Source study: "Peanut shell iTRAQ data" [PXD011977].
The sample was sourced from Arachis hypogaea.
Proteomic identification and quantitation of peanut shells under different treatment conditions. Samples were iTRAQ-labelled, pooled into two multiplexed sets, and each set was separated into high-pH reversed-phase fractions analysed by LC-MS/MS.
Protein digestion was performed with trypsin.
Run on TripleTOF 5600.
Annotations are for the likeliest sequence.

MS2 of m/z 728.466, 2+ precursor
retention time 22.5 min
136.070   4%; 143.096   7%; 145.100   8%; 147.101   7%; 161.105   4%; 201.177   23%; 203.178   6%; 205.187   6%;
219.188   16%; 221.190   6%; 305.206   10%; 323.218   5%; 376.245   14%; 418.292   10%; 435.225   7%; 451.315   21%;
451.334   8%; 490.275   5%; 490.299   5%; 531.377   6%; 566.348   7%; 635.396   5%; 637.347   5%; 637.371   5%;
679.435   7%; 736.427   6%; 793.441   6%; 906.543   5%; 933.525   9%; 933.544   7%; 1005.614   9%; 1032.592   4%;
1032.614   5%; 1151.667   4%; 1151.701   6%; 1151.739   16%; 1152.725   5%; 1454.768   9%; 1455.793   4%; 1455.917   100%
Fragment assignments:
- 451.315: y1 +K(itraq8)
- 376.245: b1 +(itraq8)-A
- 490.299: b2 +N
- 637.371: b3 +F
- 736.427: b4 +V
- 793.441: b5 +G
- 906.543: b6 +L
- 1005.614: b7 +V
- 1455.917: prec
Assignment: (itraq8)-ANFVGLVK(itraq8)
Estimated confidence: 0.99
PTMs: an iTRAQ 8-plex tag on the N-terminus and an iTRAQ 8-plex tag on K8 | Elemental formula: C54[13C]14H114N16[15N]2O16 | Monoisotopic mass: 1454.9071 Da | Intensity explained: 43% | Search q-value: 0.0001